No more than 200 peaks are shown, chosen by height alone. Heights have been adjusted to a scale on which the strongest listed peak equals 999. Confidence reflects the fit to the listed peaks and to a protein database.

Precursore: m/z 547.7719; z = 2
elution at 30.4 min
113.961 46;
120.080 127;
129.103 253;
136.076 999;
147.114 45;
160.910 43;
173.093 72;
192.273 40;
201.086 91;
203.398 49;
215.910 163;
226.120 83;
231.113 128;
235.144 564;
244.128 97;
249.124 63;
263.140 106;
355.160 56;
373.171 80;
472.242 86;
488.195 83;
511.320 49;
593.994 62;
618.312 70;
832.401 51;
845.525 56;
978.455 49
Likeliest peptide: VYVDKENDL
Probability: 0.30
Competing matches: anything else, probability 0.70
Assignments: 136.08 imm. Y | 235.14 a2 | 244.13 internal-DK | 263.14 b2 | 355.16 internal-DKE-H2O | 373.17 internal-DKE | 472.24 internal-VDKE | 618.31 y5 | 832.40 y7 | 978.46 y8-NH3

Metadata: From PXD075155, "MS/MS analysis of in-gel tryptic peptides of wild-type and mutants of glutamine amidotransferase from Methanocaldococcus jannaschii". Organism(s): Methanocaldococcus jannaschii. Peptides were generated by digestion with trypsin. The instrument used was Q Exactive HF.